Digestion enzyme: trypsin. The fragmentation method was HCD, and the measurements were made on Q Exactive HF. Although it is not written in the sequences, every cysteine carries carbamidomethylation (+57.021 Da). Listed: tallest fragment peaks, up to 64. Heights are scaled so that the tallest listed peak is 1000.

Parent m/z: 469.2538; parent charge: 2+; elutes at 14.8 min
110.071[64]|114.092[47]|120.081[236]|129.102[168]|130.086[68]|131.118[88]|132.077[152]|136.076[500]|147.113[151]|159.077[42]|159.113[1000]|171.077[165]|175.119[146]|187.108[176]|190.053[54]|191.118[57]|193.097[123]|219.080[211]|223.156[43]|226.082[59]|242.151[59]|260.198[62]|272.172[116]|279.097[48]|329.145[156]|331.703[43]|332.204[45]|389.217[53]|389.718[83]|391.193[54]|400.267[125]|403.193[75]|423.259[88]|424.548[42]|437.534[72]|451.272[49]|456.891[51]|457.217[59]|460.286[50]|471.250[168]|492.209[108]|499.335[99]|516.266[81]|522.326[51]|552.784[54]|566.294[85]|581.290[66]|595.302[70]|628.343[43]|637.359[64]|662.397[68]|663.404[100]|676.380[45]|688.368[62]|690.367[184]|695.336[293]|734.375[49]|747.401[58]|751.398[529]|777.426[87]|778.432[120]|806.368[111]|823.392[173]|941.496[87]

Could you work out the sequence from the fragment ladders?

From precursor m/z 469.2538 and charge 2+, the neutral mass comes to 936.493 Da.

In the y series, reading runs from the C-terminus and begins at water plus a proton (19.018):
y1 147.113: +128.095 = K
y2 260.198: +113.085 = L/I
y3 423.259: +163.061 = Y
y4 522.326: +99.067 = V
y5 637.359: +115.033 = D
y6 751.398: +114.039 = N
MH+ minus the last y ion: 186.10 = maybe S + V; order not shown

Sequence with mass gaps: <186.10>NDVYLK. L stands for leucine or isoleucine, which have the same mass.

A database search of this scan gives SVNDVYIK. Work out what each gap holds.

186.10 = SV (calculated 186.100)
Total: 936.492 Da calculated, 936.493 Da from the precursor.

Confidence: 99%
Assignments:
- y1-H2O+, 129.10
- y1-NH3+, 130.09
- imm(Y), 136.08
- y1+, 147.11
- a2+, 159.11
- b2+, 187.11
- y2+, 260.20
- int(VND), 329.15
- y3+, 423.26
- int(NDVY), 492.21
- y4+, 522.33
- y5+, 637.36
- y6-NH3+, 734.38
- y6+, 751.40
Another precursor seems to contribute: NQGYYDYVKPR/3 at m/z 468.23, with y1+ 175.12, y2+ 272.17, y3+ 400.27, y4+ 499.34, y5+ 662.40, y6+ 777.43